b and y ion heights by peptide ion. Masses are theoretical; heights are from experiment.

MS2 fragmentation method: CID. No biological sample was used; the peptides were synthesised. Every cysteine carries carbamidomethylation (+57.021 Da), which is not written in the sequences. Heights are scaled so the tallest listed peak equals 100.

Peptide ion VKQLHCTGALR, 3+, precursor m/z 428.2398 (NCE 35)
144.605  1 <y2 2+>
175.119  5 <y1>
180.124  1 <y3 2+>
228.171  21 <b2>
235.160  1 <b4 2+>
288.203  3 <y2>
303.690  20 <b5 2+>
339.174  27 <y6 2+>
356.229  12 <b3>
359.240  9 <y3>
383.705  15 <b6 2+>
407.703  72 <y7 2+>
416.262  100 <y4>
434.229  2 <b7 2+>
462.740  3 <b8 2+>
464.245  39 <y8 2+>
469.313  6 <b4>
498.258  4 <b9 2+>
517.309  35 <y5>
528.274  77 <y9 2+>
554.800  4 <b10 2+>
592.322  50 <y10 2+>
606.372  18 <b5>
677.340  33 <y6>
766.403  1 <b6>
814.399  8 <y7>
867.451  1 <b7>
924.472  1 <b8>
927.483  1 <y8>
995.509  1 <b9>
1055.542  1 <y9>

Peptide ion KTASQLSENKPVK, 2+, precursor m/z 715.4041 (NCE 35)
230.150  2 <b2>
246.181  3 <y2>
301.187  1 <b3>
315.184  2 <b6 2+>
343.234  36 <y3>
388.219  3 <b4>
401.227  1 <y7 2+>
423.222  1 <b8 2+>
471.329  6 <y4>
480.243  2 <b9 2+>
516.278  6 <b5>
521.798  5 <y9 2+>
544.291  2 <b10 2+>
565.314  15 <y10 2+>
585.372  24 <y5>
600.833  27 <y11 2+>
629.362  27 <b6>
642.351  39 <b12 2+>
651.357  100 <y12 2+>
801.446  50 <y7>
845.436  17 <b8>
914.531  29 <y8>
959.479  14 <b9>
1042.589  9 <y9>
1087.574  52 <b10>
1129.621  16 <y10>
1184.627  1 <b11>
1200.658  16 <y11>
1283.695  10 <b12>
1301.706  14 <y12>

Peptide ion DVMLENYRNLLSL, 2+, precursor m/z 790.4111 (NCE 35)
332.218  4 <y3>
346.143  2 <b3>
358.227  1 <y6 2+>
445.302  1 <y4>
459.227  2 <b4>
496.780  1 <y8 2+>
511.242  1 <b8 2+>
559.345  5 <y5>
561.301  1 <y9 2+>
568.264  6 <b9 2+>
588.270  3 <b5>
617.843  3 <y10 2+>
624.806  76 <b10 2+>
681.348  100 <b11 2+>
683.363  8 <y11 2+>
702.313  7 <b6>
715.446  26 <y6>
724.864  82 <b12 2+>
732.898  5 <y12 2+>
865.376  4 <b7>
878.509  4 <y7>
992.552  6 <y8>
1021.477  8 <b8>
1121.595  5 <y9>
1135.520  6 <b9>
1234.679  2 <y10>
1248.604  24 <b10>
1361.688  21 <b11>
1365.719  1 <y11>
1448.720  1 <b12>
1464.788  1 <y12>

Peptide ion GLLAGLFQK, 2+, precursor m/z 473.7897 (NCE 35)
147.113  9 <y1>
171.113  17 <b2>
268.166  1 <y4 2+>
275.171  15 <y2>
284.197  44 <b3>
332.195  9 <y6 2+>
355.234  42 <b4>
388.737  100 <y7 2+>
412.255  12 <b5>
422.240  24 <y3>
445.279  63 <y8 2+>
525.340  18 <b6>
535.324  8 <y4>
592.345  78 <y5>
663.382  77 <y6>
672.408  22 <b7>
776.466  44 <y7>
800.466  35 <b8>
889.551  1 <y8>

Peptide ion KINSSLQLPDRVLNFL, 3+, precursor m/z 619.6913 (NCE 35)
242.186  1 <b2>
279.170  8 <y2>
322.192  1 <b6 2+>
356.229  1 <b3>
386.222  2 <b7 2+>
393.213  6 <y3>
442.764  7 <b8 2+>
443.261  4 <b4>
487.277  15 <y8 2+>
491.290  1 <b9 2+>
506.297  2 <y4>
530.293  1 <b5>
543.819  4 <y9 2+>
548.803  1 <b10 2+>
605.366  1 <y5>
607.848  1 <y10 2+>
643.377  2 <b6>
664.390  1 <y11 2+>
676.388  13 <b12 2+>
707.906  1 <y12 2+>
732.930  52 <b13 2+>
751.422  1 <y13 2+>
761.467  1 <y6>
771.436  10 <b7>
789.952  100 <b14 2+>
808.444  1 <y14 2+>
863.486  86 <b15 2+>
864.986  16 <y15 2+>
876.494  1 <y7>
884.520  10 <b8>
973.547  13 <y8>
1086.631  1 <y9>
1096.600  1 <b10>

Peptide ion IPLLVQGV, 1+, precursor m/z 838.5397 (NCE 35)
303.166  3 <y3>
324.228  33 <b3>
402.235  4 <y4>
437.312  22 <b4>
515.319  8 <y5>
536.381  67 <b5>
628.403  4 <y6>
664.439  100 <b6>
721.461  39 <b7>
725.456  16 <y7>

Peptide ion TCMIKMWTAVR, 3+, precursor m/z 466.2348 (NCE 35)
173.116  1 <y3 2+>
175.119  2 <y1>
223.640  2 <y4 2+>
262.086  23 <b2>
274.187  2 <y2>
316.679  4 <y5 2+>
317.656  2 <b5 2+>
345.224  12 <y3>
382.200  5 <y6 2+>
383.176  1 <b6 2+>
393.126  9 <b3>
446.247  36 <y7 2+>
446.272  36 <y4>
476.216  4 <b7 2+>
502.789  13 <y8 2+>
506.210  5 <b4>
526.740  2 <b8 2+>
568.309  100 <y9 2+>
611.793  1 <b10 2+>
632.352  6 <y5>
634.305  6 <b5>
648.325  18 <y10 2+>
763.392  3 <y6>
765.346  3 <b6>
891.487  1 <y7>
951.425  1 <b7>

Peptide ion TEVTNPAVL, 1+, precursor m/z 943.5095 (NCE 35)
302.207  1 <y3>
330.166  1 <b3>
399.260  18 <y4>
431.214  1 <b4>
513.303  3 <y5>
545.257  8 <b5>
614.351  4 <y6>
642.309  2 <b6>
713.346  15 <b7>
713.419  15 <y7>
812.415  100 <b8>
842.462  1 <y8>

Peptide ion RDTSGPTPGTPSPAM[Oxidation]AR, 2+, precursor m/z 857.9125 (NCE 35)
246.156  5 <y2>
272.135  23 <b2>
373.183  18 <b3>
393.191  15 <y3>
406.698  10 <b8 2+>
423.711  10 <y8 2+>
435.209  32 <b9 2+>
452.221  14 <y9 2+>
460.215  24 <b4>
464.229  2 <y4>
517.237  33 <b5>
534.259  10 <b11 2+>
551.271  4 <y11 2+>
561.281  8 <y5>
614.289  53 <b6>
626.302  18 <b13 2+>
628.309  14 <y13 2+>
648.313  10 <y6>
715.337  100 <b7>
722.348  6 <y15 2+>
735.338  35 <b15 2+>
745.366  47 <y7>
770.857  28 <b16 2+>
779.862  32 <y16 2+>
812.390  45 <b8>
846.414  8 <y8>
869.411  20 <b9>
903.435  9 <y9>
970.459  61 <b10>
1000.488  39 <y10>
1067.512  9 <b11>
1101.536  5 <y11>
1154.544  37 <b12>
1198.589  27 <y12>
1255.610  15 <y13>
1322.634  14 <b14>
1342.642  8 <y14>
1443.690  79 <y15>
1469.669  2 <b15>
1540.706  33 <b16>
1558.717  15 <y16>

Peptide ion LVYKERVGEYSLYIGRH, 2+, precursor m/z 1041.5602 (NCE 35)
312.178  1 <y2>
369.199  3 <y3>
376.223  3 <b3>
473.279  2 <b8 2+>
482.283  3 <y4>
504.318  4 <b4>
537.801  1 <b9 2+>
569.288  1 <y9 2+>
619.332  1 <b10 2+>
633.361  17 <b5>
645.347  9 <y5>
647.333  1 <y11 2+>
662.848  1 <b11 2+>
719.390  2 <b12 2+>
725.383  68 <y12 2+>
758.431  9 <y6>
789.462  29 <b6>
845.463  16 <y7>
857.464  10 <b14 2+>
885.975  4 <b15 2+>
888.530  10 <b7>
935.484  13 <y15 2+>
945.552  11 <b8>
985.018  9 <y16 2+>
1008.526  77 <y8>
1074.594  100 <b9>
1137.569  5 <y9>
1194.590  29 <y10>
1237.658  10 <b10>
1293.659  30 <y11>
1324.690  5 <b11>
1437.774  13 <b12>
1449.760  11 <y12>
1578.802  1 <y13>
1600.837  18 <b13>
1713.921  16 <b14>
1770.943  10 <b15>
1927.044  1 <b16>